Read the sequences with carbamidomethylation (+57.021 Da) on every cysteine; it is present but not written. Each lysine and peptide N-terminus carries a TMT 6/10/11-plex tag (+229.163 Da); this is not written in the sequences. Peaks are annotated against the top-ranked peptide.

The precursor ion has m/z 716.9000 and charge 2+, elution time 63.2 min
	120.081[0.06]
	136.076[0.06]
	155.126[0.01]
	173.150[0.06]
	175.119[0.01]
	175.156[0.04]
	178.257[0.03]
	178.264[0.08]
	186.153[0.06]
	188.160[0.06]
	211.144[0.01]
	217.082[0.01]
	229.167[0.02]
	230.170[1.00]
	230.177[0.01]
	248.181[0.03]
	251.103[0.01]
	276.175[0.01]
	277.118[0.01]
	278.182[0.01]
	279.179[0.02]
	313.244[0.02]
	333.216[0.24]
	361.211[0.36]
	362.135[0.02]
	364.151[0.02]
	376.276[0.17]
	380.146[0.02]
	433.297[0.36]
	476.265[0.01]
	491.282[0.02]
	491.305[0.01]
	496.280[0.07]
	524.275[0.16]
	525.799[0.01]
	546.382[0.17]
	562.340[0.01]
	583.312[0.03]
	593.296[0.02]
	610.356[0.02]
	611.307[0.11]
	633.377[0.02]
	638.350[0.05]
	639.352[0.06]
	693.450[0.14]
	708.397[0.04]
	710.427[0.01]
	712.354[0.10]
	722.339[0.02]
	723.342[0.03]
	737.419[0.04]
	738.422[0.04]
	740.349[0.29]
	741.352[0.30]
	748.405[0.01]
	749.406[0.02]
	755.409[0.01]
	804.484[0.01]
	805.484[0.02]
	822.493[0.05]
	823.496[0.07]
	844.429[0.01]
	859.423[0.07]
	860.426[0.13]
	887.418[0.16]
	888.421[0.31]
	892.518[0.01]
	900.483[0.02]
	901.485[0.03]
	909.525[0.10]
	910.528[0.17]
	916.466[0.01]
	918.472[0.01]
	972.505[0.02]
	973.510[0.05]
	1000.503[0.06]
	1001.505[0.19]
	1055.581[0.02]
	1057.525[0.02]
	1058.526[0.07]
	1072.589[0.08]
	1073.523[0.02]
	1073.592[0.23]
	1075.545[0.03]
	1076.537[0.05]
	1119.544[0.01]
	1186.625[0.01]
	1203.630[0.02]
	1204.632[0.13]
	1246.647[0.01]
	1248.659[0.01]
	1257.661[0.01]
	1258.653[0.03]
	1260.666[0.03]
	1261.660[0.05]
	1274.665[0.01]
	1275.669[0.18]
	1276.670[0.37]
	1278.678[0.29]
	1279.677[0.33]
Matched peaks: 120.081 immonium F | 136.076 immonium Y | 230.170 cleaved tag | 333.216 a1 | 361.211 b1 | 362.135 int YSE-H2O | 364.151 int SEF | 376.276 y1 | 380.146 int YSE | 433.297 y2 | 496.280 a2 | 524.275 b2 | 546.382 y3 | 583.312 a3 | 593.296 b3-H2O | 611.307 b3 | 693.450 y4 | 712.354 a4 | 722.339 b4-H2O | 740.349 b4 | 804.484 y5-H2O | 822.493 y5 | 859.423 a5 | 887.418 b5 | 909.525 y6 | 972.505 a6 | 1000.503 b6 | 1057.525 b7 | 1072.589 y7
Best hit: MYSEFLGK (99%)
Mods: only the fixed ones
Chemical formula: C61[13C]8H107N11[15N]2O17S
Error: +1.2 ppm
Explained intensity: 49%
Backbone bonds with an ion: 7 of 7
Observed mass: 1431.785 Da
Stretches of unproven order: none
Probable second peptide in the scan: GFGFVYFQSHDAADK, 3+, precursor 716.37. Ions: 491.282 b3 | 491.305 y2 | 562.340 y3 | 633.377 y4 | 638.350 b4 | 737.419 b5 | 748.405 y5 | 900.483 b6

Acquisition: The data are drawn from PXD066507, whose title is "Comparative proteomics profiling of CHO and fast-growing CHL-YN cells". In terms of species, the sample is from Cricetulus griseus. The protease used was trypsin. Fragment spectra were generated by HCD and measured on Orbitrap Fusion Lumos.